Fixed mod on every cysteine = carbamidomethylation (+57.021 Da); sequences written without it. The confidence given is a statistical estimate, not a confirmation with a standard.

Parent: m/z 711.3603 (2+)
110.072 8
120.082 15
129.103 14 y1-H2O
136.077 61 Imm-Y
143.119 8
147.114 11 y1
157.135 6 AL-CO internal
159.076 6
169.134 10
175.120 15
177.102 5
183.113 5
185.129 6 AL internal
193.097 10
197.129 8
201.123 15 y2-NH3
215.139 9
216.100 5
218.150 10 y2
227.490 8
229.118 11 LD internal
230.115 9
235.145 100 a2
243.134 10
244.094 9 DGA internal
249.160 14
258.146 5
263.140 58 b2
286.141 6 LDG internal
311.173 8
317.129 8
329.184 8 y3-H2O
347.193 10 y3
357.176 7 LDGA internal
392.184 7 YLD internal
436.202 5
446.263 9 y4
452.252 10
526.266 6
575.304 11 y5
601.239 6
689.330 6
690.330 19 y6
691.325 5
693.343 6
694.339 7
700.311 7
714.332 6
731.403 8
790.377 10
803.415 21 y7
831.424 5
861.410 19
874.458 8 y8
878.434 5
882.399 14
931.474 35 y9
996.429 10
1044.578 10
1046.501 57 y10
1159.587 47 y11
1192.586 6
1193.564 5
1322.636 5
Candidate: VYLDGALDEVEAK
How sure: 99%
Could also be: none in contention
Modified residues: none; Calculated monoisotopic mass: 1420.7086 Da; Intensity explained: 63%; Residues whose order the peaks leave open: V1-Y2

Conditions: Proteins were subjected to digestion with trypsin. Run on Q Exactive HF, fragmented with HCD.